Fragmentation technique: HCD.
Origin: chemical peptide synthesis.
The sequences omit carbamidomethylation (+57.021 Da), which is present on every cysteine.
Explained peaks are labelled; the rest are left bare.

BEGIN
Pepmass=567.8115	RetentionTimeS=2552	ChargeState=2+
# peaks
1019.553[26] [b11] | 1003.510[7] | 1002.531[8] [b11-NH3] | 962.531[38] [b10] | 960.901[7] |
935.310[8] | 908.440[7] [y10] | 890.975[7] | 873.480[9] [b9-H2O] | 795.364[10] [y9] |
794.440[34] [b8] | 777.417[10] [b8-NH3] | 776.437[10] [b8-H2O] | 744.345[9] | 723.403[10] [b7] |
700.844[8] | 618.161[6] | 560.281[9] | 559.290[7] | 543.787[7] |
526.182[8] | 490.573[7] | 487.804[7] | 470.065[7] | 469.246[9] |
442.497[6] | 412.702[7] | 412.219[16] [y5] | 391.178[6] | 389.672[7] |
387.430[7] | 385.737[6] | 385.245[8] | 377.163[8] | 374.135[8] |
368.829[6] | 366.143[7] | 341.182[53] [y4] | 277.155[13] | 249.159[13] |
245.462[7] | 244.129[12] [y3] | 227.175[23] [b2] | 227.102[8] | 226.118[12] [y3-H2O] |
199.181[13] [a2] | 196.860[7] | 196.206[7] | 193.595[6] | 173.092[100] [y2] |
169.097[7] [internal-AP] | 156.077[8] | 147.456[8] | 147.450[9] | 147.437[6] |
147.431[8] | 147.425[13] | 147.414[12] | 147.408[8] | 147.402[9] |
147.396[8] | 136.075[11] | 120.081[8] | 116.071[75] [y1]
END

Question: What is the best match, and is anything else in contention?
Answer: LLLGPNDAPAGP
Assignment confidence: secure

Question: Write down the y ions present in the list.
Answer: y1, y2, y3, y4, y5, y9 and y10.

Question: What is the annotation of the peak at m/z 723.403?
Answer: At m/z 723.403: b7, corresponding to the first 7 residues (LLLGPND), charge 1+.

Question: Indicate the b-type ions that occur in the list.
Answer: b2, b7, b8, b10 and b11.